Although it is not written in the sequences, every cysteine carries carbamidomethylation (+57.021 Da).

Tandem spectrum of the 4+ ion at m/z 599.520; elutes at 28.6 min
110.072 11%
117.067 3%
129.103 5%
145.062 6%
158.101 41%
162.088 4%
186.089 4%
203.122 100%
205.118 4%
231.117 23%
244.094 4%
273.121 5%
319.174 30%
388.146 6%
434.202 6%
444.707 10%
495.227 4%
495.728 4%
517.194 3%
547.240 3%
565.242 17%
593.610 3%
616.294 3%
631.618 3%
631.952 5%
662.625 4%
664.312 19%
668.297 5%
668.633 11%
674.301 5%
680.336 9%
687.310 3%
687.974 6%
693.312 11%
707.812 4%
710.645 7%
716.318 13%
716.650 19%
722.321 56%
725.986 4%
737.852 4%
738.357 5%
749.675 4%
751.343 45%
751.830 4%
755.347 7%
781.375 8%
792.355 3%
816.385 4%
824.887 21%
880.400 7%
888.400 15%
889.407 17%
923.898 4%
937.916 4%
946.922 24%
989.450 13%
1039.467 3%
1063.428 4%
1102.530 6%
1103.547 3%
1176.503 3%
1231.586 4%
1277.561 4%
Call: MVSGQDESSDKEITHSVMDSGR
Probability correct: 0.99
Mods: none
Bond coverage: 19 of 21
Order not fixed by the main ion series: S20-R22
Fragment matches: {"imm(H)": 110.07, "internal SG-CO": 117.07, "internal SG": 145.06, "internal GQ": 186.09, "a2": 203.12, "b2": 231.12, "internal QD": 244.09, "internal SGQ": 273.12, "y3": 319.17, "internal SGQD": 388.15, "y4": 434.20, "y8++": 444.71, "y9++": 495.23, "y9++ iso1": 495.73, "y5": 565.24, "y11++": 616.29, "y17+++": 631.62, "y17+++ iso1": 631.95, "y6": 664.31, "y18+++": 674.30, "y12++": 680.34, "y19+++": 693.31, "y20+++": 722.32, "y13++": 737.85, "y13++ iso1": 738.36, "y7": 751.34, "y21+++": 755.35, "y14++": 781.38, "y15++": 824.89, "y16-H2O++": 880.40, "y8": 888.40, "y16++": 889.41, "y17-H2O++": 937.92, "y17++": 946.92, "y9": 989.45, "y19++": 1039.47, "y10": 1102.53, "y11": 1231.59}

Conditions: The material is from Homo sapiens. The digest was prepared with trypsin. Ions fragmented via HCD.